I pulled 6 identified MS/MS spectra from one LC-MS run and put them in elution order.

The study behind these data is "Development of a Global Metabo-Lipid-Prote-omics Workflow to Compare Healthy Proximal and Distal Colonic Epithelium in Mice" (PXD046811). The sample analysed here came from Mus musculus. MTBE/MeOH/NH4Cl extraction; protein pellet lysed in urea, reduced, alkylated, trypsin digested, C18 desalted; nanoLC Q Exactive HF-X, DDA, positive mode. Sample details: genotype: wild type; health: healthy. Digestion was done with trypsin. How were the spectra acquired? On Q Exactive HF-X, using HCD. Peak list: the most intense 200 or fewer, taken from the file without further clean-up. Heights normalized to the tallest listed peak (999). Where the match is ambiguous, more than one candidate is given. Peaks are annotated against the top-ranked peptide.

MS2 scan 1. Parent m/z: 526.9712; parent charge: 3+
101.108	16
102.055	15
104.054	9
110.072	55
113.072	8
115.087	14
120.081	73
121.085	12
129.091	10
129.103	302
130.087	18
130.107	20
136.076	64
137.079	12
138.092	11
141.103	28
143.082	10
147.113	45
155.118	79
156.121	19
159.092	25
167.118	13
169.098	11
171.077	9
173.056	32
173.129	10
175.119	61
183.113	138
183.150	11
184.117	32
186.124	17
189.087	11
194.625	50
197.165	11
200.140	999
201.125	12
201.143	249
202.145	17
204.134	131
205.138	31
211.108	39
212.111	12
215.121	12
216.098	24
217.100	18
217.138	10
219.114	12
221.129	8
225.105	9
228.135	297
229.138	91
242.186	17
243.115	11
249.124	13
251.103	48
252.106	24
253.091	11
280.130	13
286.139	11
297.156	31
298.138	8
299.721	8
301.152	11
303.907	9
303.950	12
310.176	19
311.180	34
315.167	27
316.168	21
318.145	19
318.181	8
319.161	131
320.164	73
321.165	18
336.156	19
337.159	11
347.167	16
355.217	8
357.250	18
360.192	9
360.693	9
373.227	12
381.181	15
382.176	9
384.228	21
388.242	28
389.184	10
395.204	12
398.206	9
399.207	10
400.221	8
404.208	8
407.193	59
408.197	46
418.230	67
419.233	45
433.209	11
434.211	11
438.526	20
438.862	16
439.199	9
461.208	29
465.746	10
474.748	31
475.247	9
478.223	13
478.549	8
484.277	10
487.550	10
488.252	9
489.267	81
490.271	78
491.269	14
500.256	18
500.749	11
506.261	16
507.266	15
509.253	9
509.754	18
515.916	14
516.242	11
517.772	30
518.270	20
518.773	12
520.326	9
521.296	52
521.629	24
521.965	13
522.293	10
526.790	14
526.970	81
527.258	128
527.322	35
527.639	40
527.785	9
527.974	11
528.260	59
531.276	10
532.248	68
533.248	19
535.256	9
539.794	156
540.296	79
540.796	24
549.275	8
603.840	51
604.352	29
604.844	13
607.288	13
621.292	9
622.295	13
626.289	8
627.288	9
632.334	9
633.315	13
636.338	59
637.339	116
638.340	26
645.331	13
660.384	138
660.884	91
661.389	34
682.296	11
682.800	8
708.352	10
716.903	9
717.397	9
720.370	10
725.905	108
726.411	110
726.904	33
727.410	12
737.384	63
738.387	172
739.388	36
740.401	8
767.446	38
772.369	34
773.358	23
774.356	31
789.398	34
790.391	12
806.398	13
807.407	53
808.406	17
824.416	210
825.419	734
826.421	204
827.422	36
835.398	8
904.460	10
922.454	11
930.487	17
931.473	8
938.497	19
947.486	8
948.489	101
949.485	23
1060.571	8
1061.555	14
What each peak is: 175.12 is y1 +R | 388.24 is y3 +GR | 194.63 is y3^2 | 539.79 is y9^2 | 603.84 is y10^2 +K | 660.38 is y11^2 +L | 725.91 is y12^2 +M | 373.23 is b3 +KML | 632.33 is y5-18 | 633.32 is y5-17 | 1060.57 is y9-18 | 1061.56 is y9-17 | 531.28 is y9-17^2 | 716.90 is y12-18^2 | 717.40 is y12-17^2 | 243.12 is b2-17 | 355.22 is b3-18 | 101.11 is a1 | 521.30 is p-17^3 | 526.97 is p^3 | 104.05 is imm(M) | 120.08 is imm(F) | 121.09 is imm(F) iso1 | 521.63 is p-17^3 iso1 | 521.97 is p-17^3 iso2 | 540.30 is y9^2 iso1 | 540.80 is y9^2 iso2 | 660.88 is y11^2 iso1 | 661.39 is y11^2 iso2 | 726.41 is y12^2 iso1
First choice: KMLKPAFIFDGRR
How sure: 90%
Other candidates: none
Molecular formula: C73H119N21O16S
Mass error: +3.4 ppm
Cleavages seen: 6 of 12
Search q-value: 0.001
Organism: Mus musculus
Measured neutral mass: 1577.892 Da
Residues the ladder does not order: P5-D10, G11-R12
Probably co-isolated: NLSTFAVDGK, 2+, precursor 526.28. Ions: 147.11 is y1 | 204.13 is y2 | 228.14 is b2 | 315.17 is b3 | 319.16 is y3 | 418.23 is y4 | 489.27 is y5 | 636.34 is y6 | 737.38 is y7 | 824.42 is y8

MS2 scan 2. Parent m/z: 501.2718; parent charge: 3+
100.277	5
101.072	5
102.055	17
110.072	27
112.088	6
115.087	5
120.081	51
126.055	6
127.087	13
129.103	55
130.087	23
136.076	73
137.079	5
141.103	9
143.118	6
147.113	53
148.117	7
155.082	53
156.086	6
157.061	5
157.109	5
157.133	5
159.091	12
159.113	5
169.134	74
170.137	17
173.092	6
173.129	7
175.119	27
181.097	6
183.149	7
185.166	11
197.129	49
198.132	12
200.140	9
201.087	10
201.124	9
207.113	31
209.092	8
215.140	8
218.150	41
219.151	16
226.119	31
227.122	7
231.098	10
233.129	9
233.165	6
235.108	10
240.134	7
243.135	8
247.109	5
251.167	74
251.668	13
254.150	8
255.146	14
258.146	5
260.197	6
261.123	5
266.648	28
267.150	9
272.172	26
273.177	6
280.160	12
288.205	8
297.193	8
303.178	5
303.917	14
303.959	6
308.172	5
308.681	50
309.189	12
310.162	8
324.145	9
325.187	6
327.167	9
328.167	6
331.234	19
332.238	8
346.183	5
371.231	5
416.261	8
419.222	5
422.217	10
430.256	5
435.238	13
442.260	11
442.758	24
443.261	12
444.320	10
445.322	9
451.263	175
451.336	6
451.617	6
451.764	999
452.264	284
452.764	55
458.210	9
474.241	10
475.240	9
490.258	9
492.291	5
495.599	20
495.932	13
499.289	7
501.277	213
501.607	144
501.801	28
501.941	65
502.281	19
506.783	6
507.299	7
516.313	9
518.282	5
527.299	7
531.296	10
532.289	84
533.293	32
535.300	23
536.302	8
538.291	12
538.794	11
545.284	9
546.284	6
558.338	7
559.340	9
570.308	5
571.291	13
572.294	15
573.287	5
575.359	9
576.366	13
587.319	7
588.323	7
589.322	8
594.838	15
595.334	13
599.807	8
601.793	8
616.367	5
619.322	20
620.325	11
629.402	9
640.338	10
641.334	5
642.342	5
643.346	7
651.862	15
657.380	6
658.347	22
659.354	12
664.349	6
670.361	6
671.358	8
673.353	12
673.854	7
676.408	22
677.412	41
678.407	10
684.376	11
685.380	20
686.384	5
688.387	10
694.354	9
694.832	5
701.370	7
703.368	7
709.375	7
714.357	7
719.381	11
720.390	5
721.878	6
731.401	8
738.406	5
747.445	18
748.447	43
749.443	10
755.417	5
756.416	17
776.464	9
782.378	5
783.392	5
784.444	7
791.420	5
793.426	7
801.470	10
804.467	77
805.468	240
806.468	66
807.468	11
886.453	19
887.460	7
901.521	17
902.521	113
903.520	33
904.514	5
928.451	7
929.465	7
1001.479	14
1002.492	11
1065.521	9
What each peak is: 175.12 is y1 +R | 251.17 is y4^2 +GLR | 308.68 is y5^2 +D | 506.78 is y9^2 | 673.35 is y11^2 +FW | 490.26 is b3 +RFW | 587.32 is b4 +P | 658.35 is b5 +A | 886.45 is b7 +ID | 1001.48 is b8 +D | 664.35 is b11^2 +GLR | 157.11 is y1-18 | 714.36 is y6-17 | 640.34 is b5-18 | 495.60 is p-17^3 | 112.09 is imm(R-17) | 120.08 is imm(F) | 159.09 is imm(W) | 251.67 is y4^2 iso1 | 495.93 is p-17^3 iso1 | 659.35 is b5 iso1 | 673.85 is y11^2 iso1 | 887.46 is b7 iso1
First choice: RFWPAIDDGLRR
How sure: 90%
Other candidates: none
Molecular formula: C68H104N22O17
Mass error: -0.9 ppm
Cleavages seen: 7 of 11
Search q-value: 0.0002
Organism: Mus musculus
Measured neutral mass: 1500.794 Da
Residues the ladder does not order: F2-W3, I6-D7, G9-R11
Probably co-isolated: VPGATMLLAK, 2+, precursor 500.80. Ions: 147.11 is y1 | 197.13 is b2 | 218.15 is y2 | 254.15 is b3 | 325.19 is b4 | 331.23 is y3 | 444.32 is y4 | 575.36 is y5 | 670.36 is b7 | 676.41 is y6 | 747.45 is y7 | 804.47 is y8 | 901.52 is y9

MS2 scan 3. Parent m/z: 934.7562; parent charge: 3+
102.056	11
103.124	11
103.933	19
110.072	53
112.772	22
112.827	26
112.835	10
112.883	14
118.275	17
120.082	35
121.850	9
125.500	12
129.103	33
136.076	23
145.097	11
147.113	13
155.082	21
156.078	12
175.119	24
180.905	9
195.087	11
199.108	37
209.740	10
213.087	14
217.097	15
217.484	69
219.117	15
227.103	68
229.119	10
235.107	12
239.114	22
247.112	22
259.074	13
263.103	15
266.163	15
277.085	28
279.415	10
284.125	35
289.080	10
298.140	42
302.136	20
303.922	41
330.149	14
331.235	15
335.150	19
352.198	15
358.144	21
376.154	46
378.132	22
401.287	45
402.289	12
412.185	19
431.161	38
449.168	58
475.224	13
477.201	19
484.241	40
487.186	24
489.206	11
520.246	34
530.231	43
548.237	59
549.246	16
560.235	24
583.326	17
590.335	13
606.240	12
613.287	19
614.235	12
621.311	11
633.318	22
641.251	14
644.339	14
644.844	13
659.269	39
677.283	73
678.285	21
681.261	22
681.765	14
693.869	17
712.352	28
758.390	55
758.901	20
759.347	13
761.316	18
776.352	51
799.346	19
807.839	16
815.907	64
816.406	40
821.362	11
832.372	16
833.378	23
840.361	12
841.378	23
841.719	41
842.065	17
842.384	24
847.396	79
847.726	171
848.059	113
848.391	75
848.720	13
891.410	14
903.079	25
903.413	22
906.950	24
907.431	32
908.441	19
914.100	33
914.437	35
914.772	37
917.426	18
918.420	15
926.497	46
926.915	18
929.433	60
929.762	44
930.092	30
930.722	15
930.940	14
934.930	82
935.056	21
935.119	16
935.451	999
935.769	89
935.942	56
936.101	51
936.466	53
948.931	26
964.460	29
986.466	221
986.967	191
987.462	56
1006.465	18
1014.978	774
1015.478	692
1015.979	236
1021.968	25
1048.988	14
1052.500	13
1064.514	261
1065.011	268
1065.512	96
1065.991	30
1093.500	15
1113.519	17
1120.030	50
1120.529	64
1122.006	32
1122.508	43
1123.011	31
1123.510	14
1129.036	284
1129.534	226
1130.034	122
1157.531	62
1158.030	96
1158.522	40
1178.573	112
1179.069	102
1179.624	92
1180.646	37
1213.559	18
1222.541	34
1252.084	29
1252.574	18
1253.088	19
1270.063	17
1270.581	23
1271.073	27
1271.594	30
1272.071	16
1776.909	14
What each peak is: 147.11 is y1 +K | 331.24 is y3 +AL | 583.33 is y5 +HD | 926.50 is y8 +PVF | 590.34 is y11^2 +PGV | 1122.01 is y20^2 | 1157.53 is y21^2 +A | 1270.58 is y23^2 +PE | 847.40 is y23^3 | 263.10 is b2 +FD | 489.21 is b4 +PE | 560.24 is b5 +A | 761.32 is b7 +NS | 129.10 is y1-18 | 1213.56 is y22-17^2 | 235.11 is a2 | 102.06 is imm(E) | 110.07 is imm(H) | 120.08 is imm(F) | 136.08 is imm(Y) | 847.73 is y23^3 iso1 | 848.06 is y23^3 iso2 | 848.39 is y23^3 iso3 | 1122.51 is y20^2 iso1 | 1123.01 is y20^2 iso2 | 1123.51 is y20^2 iso3 | 1158.03 is y21^2 iso1 | 1271.07 is y23^2 iso1
First choice: FDPEANSDDAC[Carbamidomethyl]TYHPGVPVFHDALK
How sure: 90%
Other candidates: none
Molecular formula: C124H176N32O41S
Mass error: +2.7 ppm
Cleavages seen: 9 of 24
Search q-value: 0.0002
Organism: Mus musculus
Measured neutral mass: 2801.247 Da
Residues the ladder does not order: F1-D2, P3-E4, N6-S7, D8-H14, P15-V17, P18-F20, H21-D22, A23-L24

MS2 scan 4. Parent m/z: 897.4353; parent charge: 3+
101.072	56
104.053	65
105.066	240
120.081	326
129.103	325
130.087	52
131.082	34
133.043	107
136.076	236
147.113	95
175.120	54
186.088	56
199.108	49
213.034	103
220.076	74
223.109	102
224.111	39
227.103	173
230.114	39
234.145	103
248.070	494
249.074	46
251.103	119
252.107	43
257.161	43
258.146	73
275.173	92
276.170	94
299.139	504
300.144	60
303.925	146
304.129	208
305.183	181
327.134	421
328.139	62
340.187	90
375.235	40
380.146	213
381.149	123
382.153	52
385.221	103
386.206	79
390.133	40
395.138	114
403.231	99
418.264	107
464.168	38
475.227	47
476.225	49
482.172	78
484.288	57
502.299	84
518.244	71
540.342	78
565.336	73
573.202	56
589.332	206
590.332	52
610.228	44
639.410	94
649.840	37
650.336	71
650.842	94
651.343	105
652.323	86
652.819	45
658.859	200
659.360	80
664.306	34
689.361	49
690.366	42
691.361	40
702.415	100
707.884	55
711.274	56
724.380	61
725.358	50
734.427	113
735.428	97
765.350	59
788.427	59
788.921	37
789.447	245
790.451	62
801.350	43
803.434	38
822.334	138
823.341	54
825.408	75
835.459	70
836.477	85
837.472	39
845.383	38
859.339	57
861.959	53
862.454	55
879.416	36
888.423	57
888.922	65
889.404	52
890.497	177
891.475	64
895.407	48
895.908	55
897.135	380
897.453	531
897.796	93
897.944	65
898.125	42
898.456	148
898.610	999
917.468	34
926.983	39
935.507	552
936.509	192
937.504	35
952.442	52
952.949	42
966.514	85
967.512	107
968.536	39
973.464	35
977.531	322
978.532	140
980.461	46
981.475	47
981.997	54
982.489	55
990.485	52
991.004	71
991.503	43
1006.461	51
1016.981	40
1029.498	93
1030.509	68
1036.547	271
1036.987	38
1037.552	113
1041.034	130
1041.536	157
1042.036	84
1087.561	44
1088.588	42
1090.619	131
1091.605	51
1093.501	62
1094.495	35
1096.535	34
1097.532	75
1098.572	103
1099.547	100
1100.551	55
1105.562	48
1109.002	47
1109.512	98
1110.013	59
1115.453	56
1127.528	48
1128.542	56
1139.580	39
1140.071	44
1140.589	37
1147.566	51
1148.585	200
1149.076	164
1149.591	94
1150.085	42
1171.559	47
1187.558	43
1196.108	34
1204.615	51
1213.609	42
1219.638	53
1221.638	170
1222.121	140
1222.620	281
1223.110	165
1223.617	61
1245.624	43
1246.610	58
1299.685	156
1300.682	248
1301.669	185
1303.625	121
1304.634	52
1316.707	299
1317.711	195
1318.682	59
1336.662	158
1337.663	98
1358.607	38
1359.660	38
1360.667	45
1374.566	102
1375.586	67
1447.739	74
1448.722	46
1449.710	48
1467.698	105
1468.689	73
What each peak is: 147.11 is y1 +K | 275.17 is y2 +Q | 403.23 is y3 +Q | 502.30 is y4 +V | 589.33 is y5 +S | 702.42 is y6 +L | 789.45 is y7 +S | 890.50 is y8 +T | 977.53 is y9 +S | 1090.62 is y10 +L | 1219.64 is y11 +E | 1316.71 is y12 +P | 658.86 is y12^2 | 1447.74 is y13 +M | 724.38 is y13^2 | 788.43 is y14^2 +K | 861.96 is y15^2 +F | 1041.03 is y18^2 +TQE | 1148.59 is y20^2 +SQ | 1222.12 is y21^2 +F | 248.07 is b2 +SC[Carbamidomethyl] | 395.14 is b3 +F | 482.17 is b4 +S | 610.23 is b5 +Q | 711.27 is b6 +T | 1115.45 is b9 +QEF | 1374.57 is b11 +KM | 129.10 is y1-18 | 130.09 is y1-17 | 257.16 is y2-18 | 258.15 is y2-17 | 385.22 is y3-18 | 386.21 is y3-17 | 484.29 is y4-18 | 1299.69 is y12-17 | 650.34 is y12-17^2 | 917.47 is y16-18^2 | 982.00 is y17-17^2 | 1139.58 is y20-18^2 | 1213.61 is y21-17^2 | 464.17 is b4-18 | 220.08 is a2 | 340.19 is internal PEL | 101.07 is imm(Q) | 104.05 is imm(M) | 120.08 is imm(F) | 133.04 is imm(C(cam)) | 249.07 is b2 iso1 | 590.33 is y5 iso1 | 650.84 is y12-17^2 iso1 | 651.34 is y12-17^2 iso2 | 659.36 is y12^2 iso1 | 788.92 is y14^2 iso1 | 790.45 is y7 iso1 | 862.45 is y15^2 iso1 | 978.53 is y9 iso1 | 1041.54 is y18^2 iso1 | 1042.04 is y18^2 iso2 | 1222.62 is y21^2 iso1 | 1300.68 is y12-17 iso1 | 1317.71 is y12 iso1
First choice: SC[Carbamidomethyl]FSQTQEFKMPELSTSLSVQQK
How sure: 99%
Other candidates: none
Molecular formula: C115H184N30O40S2
Mass error: +4.2 ppm
Cleavages seen: 20 of 22
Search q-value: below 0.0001
Organism: Mus musculus
Measured neutral mass: 2689.284 Da
Residues the ladder does not order: S1-C2, Q7-E8

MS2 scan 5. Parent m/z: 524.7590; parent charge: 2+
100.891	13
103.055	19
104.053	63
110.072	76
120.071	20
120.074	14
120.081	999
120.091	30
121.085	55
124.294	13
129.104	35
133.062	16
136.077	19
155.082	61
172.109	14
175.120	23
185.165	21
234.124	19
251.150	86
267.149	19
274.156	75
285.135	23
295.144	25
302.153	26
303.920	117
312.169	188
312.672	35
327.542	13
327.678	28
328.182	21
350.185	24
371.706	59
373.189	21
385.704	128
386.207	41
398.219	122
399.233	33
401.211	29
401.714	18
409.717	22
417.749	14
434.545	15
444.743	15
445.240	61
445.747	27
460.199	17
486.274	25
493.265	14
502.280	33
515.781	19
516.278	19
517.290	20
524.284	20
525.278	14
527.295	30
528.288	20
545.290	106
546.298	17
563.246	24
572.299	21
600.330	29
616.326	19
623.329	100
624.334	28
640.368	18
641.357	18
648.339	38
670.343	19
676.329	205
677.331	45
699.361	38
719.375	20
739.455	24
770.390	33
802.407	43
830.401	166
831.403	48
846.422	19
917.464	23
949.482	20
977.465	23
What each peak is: 175.12 is y1 +R | 563.25 is y5 | 676.33 is y6 +L | 977.47 is y9 +AMV | 373.19 is b4 | 486.27 is b5 +L | 104.05 is imm(M) | 677.33 is y6 iso1
First choice: AAMVLSGEDR
How sure: 90%
Other candidates: none
Molecular formula: C42H73N13O16S
Mass error: +1.5 ppm
Cleavages seen: 4 of 9
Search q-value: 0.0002
Organism: Mus musculus
Measured neutral mass: 1047.503 Da
Residues the ladder does not order: A2-V4, S6-D9

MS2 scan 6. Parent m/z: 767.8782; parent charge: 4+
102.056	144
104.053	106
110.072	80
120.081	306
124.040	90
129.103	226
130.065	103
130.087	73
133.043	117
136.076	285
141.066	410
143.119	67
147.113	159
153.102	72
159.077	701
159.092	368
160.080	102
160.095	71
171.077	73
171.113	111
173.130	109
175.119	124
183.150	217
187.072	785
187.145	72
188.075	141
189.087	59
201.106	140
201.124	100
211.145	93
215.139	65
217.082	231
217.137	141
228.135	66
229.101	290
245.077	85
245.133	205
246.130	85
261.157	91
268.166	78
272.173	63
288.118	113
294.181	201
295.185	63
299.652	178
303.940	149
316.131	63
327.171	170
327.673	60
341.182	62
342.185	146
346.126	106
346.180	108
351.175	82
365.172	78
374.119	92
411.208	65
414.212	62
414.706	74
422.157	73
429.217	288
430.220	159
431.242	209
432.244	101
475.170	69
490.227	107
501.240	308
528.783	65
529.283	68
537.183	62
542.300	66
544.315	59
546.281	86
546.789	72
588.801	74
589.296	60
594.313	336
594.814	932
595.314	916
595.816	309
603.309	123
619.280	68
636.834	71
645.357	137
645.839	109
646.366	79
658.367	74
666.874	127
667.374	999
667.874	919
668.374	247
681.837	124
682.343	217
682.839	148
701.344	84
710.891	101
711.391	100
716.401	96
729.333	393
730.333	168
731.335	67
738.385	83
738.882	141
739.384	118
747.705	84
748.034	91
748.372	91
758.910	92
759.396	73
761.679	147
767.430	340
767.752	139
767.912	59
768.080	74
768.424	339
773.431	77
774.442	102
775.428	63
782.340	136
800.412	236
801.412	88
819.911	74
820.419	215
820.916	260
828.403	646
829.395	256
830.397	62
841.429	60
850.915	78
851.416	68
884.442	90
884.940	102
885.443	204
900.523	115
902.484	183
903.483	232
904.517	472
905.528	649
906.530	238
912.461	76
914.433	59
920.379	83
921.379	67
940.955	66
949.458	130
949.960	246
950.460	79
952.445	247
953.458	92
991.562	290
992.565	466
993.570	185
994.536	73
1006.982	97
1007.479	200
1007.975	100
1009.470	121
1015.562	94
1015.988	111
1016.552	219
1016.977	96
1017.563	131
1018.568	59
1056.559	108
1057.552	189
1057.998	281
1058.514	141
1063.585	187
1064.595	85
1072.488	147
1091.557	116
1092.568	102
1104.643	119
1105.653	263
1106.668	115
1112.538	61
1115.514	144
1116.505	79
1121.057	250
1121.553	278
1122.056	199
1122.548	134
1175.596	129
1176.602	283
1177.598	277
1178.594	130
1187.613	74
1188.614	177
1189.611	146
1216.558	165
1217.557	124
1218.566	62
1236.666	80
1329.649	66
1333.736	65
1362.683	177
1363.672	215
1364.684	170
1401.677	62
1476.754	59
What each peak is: 175.12 is y1 +R | 619.28 is y4 +C[Carbamidomethyl]FH | 782.34 is y5 +Y | 952.45 is y7 +GL | 1115.51 is y8 +Y | 1216.56 is y9 +T | 1329.65 is y10 +L | 850.92 is y15^2 | 1015.99 is y18^2 +GC[Carbamidomethyl]L | 1121.06 is y20^2 +PI | 747.71 is y20^3 | 501.24 is b4 | 299.65 is b5^2 +P | 729.33 is b6 +M | 365.17 is b6^2 | 828.40 is b7 +V | 414.71 is b7^2 | 1006.98 is y18-18^2 | 1007.48 is y18-17^2 | 1112.54 is y20-17^2 | 701.34 is a6 | 800.41 is a7 | 102.06 is imm(E) | 104.05 is imm(M) | 110.07 is imm(H) | 120.08 is imm(F) | 133.04 is imm(C(cam)) | 136.08 is imm(Y) | 730.33 is b6 iso1 | 731.34 is b6 iso2 | 748.03 is y20^3 iso1 | 748.37 is y20^3 iso2 | 801.41 is a7 iso1 | 851.42 is y15^2 iso1 | 1007.98 is y18-17^2 iso1 | 1121.55 is y20^2 iso1 | 1122.06 is y20^2 iso2 | 1122.55 is y20^2 iso3 | 1217.56 is y9 iso1 | 1218.57 is y9 iso2
First choice: TRENPMVPIGC[Carbamidomethyl]LGTAAALTYGLYC[Carbamidomethyl]FHR
How sure: 90%
Other candidates: none
Molecular formula: C135H210N38O38S3
Mass error: +0.2 ppm
Cleavages seen: 13 of 26
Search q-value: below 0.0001
Organism: Mus musculus
Measured neutral mass: 3067.484 Da
Residues the ladder does not order: T1-N4, P8-I9, G10-L12, G13-A17, G21-L22, C24-H26
Probably co-isolated: GETDEEYLWC[Carbamidomethyl]IEQTLHFK, 3+, precursor 766.69. Ions: 147.11 is y1 | 187.07 is b2 | 288.12 is b3 | 294.18 is y2 | 431.24 is y3 | 773.43 is y6 | 1015.56 is y8